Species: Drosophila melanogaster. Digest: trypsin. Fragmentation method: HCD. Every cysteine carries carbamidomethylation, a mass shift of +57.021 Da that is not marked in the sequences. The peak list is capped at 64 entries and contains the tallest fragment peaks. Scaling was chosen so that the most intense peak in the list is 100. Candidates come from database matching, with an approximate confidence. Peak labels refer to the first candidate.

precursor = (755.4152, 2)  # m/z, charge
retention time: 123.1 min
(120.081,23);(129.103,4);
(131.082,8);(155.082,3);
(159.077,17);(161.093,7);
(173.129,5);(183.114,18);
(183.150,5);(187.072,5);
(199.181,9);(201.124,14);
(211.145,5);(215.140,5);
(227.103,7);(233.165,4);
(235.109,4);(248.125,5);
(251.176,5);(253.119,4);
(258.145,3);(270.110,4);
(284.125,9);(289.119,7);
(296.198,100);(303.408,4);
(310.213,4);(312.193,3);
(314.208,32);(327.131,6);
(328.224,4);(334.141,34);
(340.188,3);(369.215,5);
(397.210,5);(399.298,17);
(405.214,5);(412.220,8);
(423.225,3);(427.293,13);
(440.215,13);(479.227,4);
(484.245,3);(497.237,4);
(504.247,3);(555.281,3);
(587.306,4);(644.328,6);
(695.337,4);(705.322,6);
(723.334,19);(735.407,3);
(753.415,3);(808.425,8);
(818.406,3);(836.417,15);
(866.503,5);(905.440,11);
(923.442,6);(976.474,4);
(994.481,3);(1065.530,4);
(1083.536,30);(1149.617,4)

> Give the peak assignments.
161.093 [y_2], 248.125 [y_3], 587.306 [y_6], 644.328 [y_7], 1083.536 [y_12], 201.124 [b_2], 314.208 [b_3], 427.293 [b_4], 753.415 [b_8], 866.503 [b_9], 1149.617 [b_12], 1065.530 [y_12-H2O], 183.114 [b_2-H2O], 296.198 [b_3-H2O], 735.407 [b_8-H2O], 173.129 [a_2], 399.298 [a_4], 131.082 [internal SA-CO], 155.082 [internal PG], 159.077 [internal SA], 183.150 [internal IP-CO], 211.145 [internal IP], 215.140 [internal TL], 227.103 [internal PE], 270.110 [internal PGD], 284.125 [internal GPE], 310.213 [internal TLI-H2O], 327.131 [internal PGDG], 328.224 [internal TLI], 340.188 [internal PEI], 397.210 [internal IGPE], 440.215 [internal PGDGI], 497.237 [internal PGDGIG]

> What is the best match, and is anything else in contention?
VTLIPGDGIGPEISAA
Reliability: 99%
Lower-ranked matches: nothing close